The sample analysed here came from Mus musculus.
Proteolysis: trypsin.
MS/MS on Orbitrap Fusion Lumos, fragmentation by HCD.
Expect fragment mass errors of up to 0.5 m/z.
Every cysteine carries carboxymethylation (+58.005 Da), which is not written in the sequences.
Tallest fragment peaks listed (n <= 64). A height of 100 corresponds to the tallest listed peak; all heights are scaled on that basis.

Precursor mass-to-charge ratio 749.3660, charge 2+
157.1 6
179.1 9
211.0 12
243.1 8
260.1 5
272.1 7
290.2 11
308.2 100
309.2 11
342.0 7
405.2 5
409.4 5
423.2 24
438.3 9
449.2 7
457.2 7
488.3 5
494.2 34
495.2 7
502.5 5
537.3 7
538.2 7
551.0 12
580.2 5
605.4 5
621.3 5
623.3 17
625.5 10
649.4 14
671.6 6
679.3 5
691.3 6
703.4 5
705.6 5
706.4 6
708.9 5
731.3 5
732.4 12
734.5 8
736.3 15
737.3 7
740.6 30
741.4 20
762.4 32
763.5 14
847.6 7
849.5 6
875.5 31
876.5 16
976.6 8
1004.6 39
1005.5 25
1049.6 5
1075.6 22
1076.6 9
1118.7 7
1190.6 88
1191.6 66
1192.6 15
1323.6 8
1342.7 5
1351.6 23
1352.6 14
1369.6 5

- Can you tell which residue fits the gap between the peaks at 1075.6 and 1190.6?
  The two peaks differ by 115.0; this matches aspartate (D), residue mass 115.0.

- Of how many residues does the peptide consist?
  Peptide length = 12 residues.

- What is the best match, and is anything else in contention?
  1) RYESLLLEADCK (prob. 99%)

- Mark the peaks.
  y2-H2O = 290.2 | y2 = 308.2 | y3-H2O = 405.2 | y3 = 423.2 | b7++ = 438.3 | b3 = 449.2 | y4 = 494.2 | y4 iso1 = 495.2 | y5-H2O = 605.4 | a5 = 621.3 | y5 = 623.3 | b5 = 649.4 | y11++ = 671.6 | a6 = 734.5 | y6 = 736.3 | y6 iso1 = 737.3 | precursor-H2O++ = 740.6 | b6 = 762.4 | b6 iso1 = 763.5 | y7 = 849.5 | b7 = 875.5 | b7 iso1 = 876.5 | b8 = 1004.6 | b8 iso1 = 1005.5 | y9 = 1049.6 | b9 = 1075.6 | b9 iso1 = 1076.6 | b10 = 1190.6 | b10 iso1 = 1191.6 | y11-H2O or a11 = 1323.6 | b11 = 1351.6 | b11 iso1 = 1352.6

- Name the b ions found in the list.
  b3, b5, b6, b7, b8, b9, b10 and b11.

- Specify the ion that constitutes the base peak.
  m/z 308.2: y2, the last 2 residues (CK), charge 1+.

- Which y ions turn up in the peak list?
  y2, y3, y4, y5, y6, y7, y9 and y11.